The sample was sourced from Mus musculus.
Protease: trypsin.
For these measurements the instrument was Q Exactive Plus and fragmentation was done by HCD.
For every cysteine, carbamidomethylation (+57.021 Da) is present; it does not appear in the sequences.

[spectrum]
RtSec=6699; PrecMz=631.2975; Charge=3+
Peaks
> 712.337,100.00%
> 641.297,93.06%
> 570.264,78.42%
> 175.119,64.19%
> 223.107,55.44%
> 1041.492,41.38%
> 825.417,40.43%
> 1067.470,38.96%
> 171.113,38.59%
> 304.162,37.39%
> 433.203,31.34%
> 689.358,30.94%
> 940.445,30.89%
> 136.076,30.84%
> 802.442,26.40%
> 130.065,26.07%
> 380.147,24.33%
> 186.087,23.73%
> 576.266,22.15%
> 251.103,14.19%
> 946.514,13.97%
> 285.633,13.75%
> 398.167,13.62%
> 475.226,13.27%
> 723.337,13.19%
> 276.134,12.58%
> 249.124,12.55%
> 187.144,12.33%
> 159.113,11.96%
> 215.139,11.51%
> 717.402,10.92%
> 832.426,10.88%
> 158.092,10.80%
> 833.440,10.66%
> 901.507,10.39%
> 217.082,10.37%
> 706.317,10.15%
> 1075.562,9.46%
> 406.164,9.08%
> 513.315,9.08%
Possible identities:
* (ac)-KFEEFQTDLAAHEER [0.90]
Modified residues: acetylation on the N-terminus; Molecular formula: C83H122N22O29; Explained intensity: 65%; Bond coverage: 12 of 14; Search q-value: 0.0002; From protein: Spectrin alpha chain, non-erythrocytic 1 (Sptan1, P16546); Taxon: Mus musculus
Fragment matches: 712.337 [y6], 641.297 [y5], 570.264 [y4], 175.119 [y1], 1041.492 [y9], 825.417 [y7], 1067.470 [b8], 171.113 [b1], 304.162 [y2], 433.203 [y3], 940.445 [y8], 576.266 [b4], 285.633 [y4²⁺], 723.337 [b5], 276.134 [int FQ], 158.092 [y1-NH3], 217.082 [int TD], 706.317 [b5-NH3], 406.164 [int FEE]